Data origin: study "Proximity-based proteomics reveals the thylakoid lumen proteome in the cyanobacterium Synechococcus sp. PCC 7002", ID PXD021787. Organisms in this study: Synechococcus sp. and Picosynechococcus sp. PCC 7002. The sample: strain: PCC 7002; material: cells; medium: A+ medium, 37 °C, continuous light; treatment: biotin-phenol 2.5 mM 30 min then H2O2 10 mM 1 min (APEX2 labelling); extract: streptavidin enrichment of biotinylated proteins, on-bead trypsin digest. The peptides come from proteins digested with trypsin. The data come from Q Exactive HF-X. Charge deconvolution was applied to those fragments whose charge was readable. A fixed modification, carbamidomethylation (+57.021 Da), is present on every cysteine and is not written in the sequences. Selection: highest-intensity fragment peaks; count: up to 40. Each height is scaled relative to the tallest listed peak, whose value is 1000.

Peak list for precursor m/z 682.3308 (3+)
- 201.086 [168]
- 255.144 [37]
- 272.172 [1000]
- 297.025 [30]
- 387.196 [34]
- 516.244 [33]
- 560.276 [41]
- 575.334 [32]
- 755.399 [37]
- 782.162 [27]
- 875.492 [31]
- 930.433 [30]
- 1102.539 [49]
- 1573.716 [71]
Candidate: AESGGSNIQVETLEKDDPR
Certainty: toss-up, 60%
Explained peaks:
- 201.086: b2
- 255.144: y2-NH3
- 272.172: y2
- 387.196: y3
- 1102.539: y9